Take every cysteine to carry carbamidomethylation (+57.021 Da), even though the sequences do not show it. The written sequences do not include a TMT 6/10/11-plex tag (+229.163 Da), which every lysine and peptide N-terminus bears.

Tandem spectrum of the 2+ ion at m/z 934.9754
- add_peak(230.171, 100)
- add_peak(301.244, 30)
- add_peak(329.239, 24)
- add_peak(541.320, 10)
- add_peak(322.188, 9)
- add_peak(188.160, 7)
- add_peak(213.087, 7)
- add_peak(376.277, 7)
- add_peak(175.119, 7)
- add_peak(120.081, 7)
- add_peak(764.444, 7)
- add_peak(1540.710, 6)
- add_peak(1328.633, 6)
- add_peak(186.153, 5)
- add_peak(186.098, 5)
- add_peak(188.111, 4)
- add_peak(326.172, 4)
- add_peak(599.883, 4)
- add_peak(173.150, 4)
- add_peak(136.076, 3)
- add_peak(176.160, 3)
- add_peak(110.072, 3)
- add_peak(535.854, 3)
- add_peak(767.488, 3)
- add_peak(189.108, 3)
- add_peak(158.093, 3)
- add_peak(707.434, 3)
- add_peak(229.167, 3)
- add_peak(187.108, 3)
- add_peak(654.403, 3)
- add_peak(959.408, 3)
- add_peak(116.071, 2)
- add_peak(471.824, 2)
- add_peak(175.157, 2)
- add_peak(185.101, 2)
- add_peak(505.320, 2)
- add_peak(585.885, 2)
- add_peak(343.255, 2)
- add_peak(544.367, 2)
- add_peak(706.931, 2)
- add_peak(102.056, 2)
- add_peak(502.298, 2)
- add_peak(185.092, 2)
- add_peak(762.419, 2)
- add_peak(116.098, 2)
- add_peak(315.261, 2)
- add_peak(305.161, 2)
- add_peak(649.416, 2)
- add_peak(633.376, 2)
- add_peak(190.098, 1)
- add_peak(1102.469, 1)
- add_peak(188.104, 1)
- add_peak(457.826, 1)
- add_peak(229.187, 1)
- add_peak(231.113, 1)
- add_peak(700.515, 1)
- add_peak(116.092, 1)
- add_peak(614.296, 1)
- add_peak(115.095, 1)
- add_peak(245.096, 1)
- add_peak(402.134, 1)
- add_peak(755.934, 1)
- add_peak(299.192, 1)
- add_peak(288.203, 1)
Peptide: VPDLLE[Methyl]GCQYEFR
Probability: 0.90
Modified residues: methylation on E6 | Chemical formula: C81[13C]4H130N19[15N]O25S | Calculated monoisotopic mass: 1867.9341 Da | Mass error: +1.1 ppm | Intensity explained: 65% | Bonds covered: 8 of 12 | Protein match: Titin (Ttn, A2ASS6) | Organism: Mus musculus | Residues whose order the peaks leave open: P2-D3, G7-Q9, Y10-E11
Interpreted peaks:
imm. E: 102.06
imm. F: 120.08
imm. Y: 136.08
y1-NH3: 158.09
y1: 175.12
whole tag: 230.17
a1: 301.24
y2-NH3: 305.16
y2: 322.19
int. PDL: 326.17
b1: 329.24
b3: 541.32
y4: 614.30
b4: 654.40
b5: 767.49
y7: 959.41
y8: 1102.47
y10: 1328.63
y12: 1540.71

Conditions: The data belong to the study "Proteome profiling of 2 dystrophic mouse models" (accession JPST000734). The material is from Mus musculus. Digestion: trypsin. Acquired on Q Exactive with HCD.